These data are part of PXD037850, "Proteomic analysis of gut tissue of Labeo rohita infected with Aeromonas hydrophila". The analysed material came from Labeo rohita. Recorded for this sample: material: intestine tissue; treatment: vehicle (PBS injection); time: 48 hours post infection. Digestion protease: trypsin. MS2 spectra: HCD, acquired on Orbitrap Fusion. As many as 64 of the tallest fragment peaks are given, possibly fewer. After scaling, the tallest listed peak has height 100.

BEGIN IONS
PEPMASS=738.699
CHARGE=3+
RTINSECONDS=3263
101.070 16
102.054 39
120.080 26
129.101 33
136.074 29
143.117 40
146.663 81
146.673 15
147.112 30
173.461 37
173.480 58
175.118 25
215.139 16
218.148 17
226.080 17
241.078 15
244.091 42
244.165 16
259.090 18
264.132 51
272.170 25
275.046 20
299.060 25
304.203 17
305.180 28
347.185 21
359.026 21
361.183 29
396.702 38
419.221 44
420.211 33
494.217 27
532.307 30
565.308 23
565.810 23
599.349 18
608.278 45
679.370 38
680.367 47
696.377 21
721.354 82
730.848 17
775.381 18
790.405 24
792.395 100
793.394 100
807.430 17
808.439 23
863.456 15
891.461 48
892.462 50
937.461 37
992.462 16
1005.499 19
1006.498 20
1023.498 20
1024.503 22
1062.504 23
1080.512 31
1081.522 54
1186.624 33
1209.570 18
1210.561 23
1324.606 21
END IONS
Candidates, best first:
1) (cam)-LGEHNIAVNEGSEQFINSAK | 0.40
2) LGEH(cam)NIAVNEGSEQFINSAK | 0.25
3) LGE(cam)HNIAVNEGSEQFINSAK | 0.05
4) something unlisted | 0.30
These differ only in where the modification sits.
Precursor neutral mass: 2213.075 Da
Assignments (first sequence): 101.07 immonium Q; 102.05 immonium E; 120.08 immonium F; 129.10 y1-H2O+; 143.12 a1+; 147.11 y1+; 218.15 y2+; 305.18 y3+; 361.18 b6++; 396.70 b7++; 419.22 y4+; 532.31 y5+; 608.28 b5+; 679.37 y6+; 721.35 b6+; 775.38 b7-NH3+; 790.41 y7-NH3+; 792.40 b7+; 793.39 b7+ M+1; 807.43 y7+; 891.46 b8+; 892.46 b8+ M+1; 1005.50 b9+; 1006.50 y9-NH3+; 1023.50 y9+; 1024.50 y9+ M+1; 1062.50 y10-H2O+; 1080.51 y10+; 1209.57 y11+